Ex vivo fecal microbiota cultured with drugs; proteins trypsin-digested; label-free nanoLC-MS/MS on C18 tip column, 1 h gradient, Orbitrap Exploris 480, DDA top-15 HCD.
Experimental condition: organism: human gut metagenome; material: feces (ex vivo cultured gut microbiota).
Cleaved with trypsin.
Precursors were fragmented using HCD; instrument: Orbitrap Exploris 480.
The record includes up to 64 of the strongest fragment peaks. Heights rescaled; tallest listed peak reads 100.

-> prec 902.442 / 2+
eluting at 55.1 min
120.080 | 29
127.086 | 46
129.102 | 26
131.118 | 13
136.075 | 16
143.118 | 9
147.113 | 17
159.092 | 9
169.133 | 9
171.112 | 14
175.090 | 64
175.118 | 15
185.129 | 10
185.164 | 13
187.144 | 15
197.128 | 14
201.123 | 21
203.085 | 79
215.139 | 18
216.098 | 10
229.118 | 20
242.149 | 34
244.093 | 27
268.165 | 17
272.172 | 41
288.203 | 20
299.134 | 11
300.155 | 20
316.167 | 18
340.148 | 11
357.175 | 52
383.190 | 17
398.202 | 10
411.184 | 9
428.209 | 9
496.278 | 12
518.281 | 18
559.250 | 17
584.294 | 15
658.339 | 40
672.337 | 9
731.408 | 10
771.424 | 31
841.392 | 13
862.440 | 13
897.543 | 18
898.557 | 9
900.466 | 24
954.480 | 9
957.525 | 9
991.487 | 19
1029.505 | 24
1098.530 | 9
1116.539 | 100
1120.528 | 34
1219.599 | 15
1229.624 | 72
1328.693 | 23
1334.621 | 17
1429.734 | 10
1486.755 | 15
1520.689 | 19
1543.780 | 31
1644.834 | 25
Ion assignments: 175.118 -> y1, 288.203 -> y2, 731.408 -> y6, 862.440 -> y7, 991.487 -> y8, 1120.528 -> y9, 1219.599 -> y10, 1334.621 -> y11, 1520.689 -> y13, 171.112 -> b2, 143.118 -> a2
Likeliest peptide: LGIGEDVEEMLQSDLR
How sure: good, 90%
Other candidates: nothing close
PTMs: none
Calculated mass: 1802.8720 Da
Share of listed intensity explained: 13%
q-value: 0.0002
Precursor neutral mass: 1802.869 Da
Order not fixed by the main ion series: L1-G2, G4-E5, L11-D14